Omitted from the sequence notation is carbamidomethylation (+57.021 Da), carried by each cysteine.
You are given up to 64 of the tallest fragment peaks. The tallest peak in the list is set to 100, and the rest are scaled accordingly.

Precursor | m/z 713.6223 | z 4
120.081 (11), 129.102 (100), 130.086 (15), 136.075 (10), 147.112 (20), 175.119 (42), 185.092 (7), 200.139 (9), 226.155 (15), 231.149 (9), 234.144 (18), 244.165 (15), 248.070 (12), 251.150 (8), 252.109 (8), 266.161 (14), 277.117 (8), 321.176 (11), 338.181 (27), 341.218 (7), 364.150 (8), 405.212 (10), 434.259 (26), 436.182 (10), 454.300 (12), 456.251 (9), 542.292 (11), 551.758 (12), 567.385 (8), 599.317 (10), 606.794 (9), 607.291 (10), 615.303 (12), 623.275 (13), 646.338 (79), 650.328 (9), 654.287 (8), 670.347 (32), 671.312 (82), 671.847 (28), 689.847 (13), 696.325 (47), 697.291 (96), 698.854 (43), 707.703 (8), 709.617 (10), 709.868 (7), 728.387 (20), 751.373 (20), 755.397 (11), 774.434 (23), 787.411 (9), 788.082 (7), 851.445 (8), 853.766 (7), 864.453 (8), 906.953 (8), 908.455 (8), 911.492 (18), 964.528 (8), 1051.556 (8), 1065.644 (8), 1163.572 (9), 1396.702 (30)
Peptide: KFESPKFNHNLLPSETAHKPDLSSK 99%
Precursor error: -2.2 ppm | Share of listed intensity explained: 49% | Taxon: Homo sapiens
Annotation: imm F at 120.08; y1-H2O at 129.10; y1-NH3 at 130.09; y1 at 147.11; y2 at 234.14; y3 at 321.18; internal NLL at 341.22; internal FES at 364.15; b3 at 405.21; y4 at 434.26; y8++ at 456.25; y10++ at 542.29; b10-NH3++ at 606.79; b10-NH3++ M+1 at 607.29; b10++ at 615.30; internal PSETAH at 623.28; y6 at 646.34; y12++ at 650.33; b11++ at 671.85; y13-H2O++ at 689.85; y13++ at 698.85; b12++ at 728.39; y14++ at 755.40; y7 at 774.43; y21+++ at 787.41; b7 at 864.45; y24+++ at 908.46; y8 at 911.49; y13 at 1396.70

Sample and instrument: Taxon: Homo sapiens. Sample details: clinical group: histologically normal; time: fetal; material: testis; extract: basic reversed-phase peptide fractionation; method: basic reversed-phase fractionation, LTQ Orbitrap Elite; fraction: 11. The proteins were cleaved with trypsin. The fragments were produced by HCD.